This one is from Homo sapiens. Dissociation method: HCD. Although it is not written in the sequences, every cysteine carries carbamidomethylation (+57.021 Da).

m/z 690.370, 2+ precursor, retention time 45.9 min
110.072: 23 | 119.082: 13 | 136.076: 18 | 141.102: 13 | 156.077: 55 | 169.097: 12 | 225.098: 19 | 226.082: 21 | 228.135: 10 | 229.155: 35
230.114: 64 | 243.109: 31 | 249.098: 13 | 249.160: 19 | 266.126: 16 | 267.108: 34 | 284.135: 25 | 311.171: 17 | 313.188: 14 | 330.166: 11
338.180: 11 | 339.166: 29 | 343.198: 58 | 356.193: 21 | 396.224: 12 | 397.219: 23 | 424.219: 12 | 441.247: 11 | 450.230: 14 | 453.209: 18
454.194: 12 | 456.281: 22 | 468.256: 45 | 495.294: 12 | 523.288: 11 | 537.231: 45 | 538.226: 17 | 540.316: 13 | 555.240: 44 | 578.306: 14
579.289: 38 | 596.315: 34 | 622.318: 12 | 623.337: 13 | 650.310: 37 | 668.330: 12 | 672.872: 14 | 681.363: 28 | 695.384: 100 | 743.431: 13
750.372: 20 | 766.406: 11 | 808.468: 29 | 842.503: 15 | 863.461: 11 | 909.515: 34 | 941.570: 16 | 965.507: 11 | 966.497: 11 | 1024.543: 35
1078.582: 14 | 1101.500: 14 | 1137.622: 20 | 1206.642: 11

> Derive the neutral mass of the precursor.
1378.725 Da, calculated as (m/z − 1.00728) × 2.

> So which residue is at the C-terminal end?
Histidine (H)

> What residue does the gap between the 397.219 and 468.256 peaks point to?
Gap of 71.037 observed, consistent with residue mass 71.037 for alanine (A).

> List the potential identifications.
QNLDTIVQAIQH (99%)

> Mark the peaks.
156.077 [y1], 284.135 [y2], 397.219 [y3], 468.256 [y4], 596.315 [y5], 695.384 [y6], 808.468 [y7], 909.515 [y8], 1024.543 [y9], 1137.622 [y10], 243.109 [b2], 356.193 [b3], 266.126 [y2-H2O], 267.108 [y2-NH3], 579.289 [y5-NH3], 396.224 [y7-NH3 2+], 225.098 [b2-H2O], 226.082 [b2-NH3], 338.180 [b3-H2O], 339.166 [b3-NH3], 453.209 [b4-H2O], 454.194 [b4-NH3], 555.240 [b5-NH3], 668.330 [b6-NH3], 766.406 [b7-H2O], 965.507 [b9-H2O], 966.497 [b9-NH3], 1078.582 [b10-H2O], 1206.642 [b11-H2O], 681.363 [prec-H2O 2+], 228.135 [int. NL], 313.188 [int. QAI], 330.166 [int. LDT], 441.247 [int. QAIQ], 110.072 [H immonium]

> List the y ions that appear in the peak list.
y1, y2, y3, y4, y5, y6, y7, y8, y9 and y10.

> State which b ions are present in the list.
b2 and b3.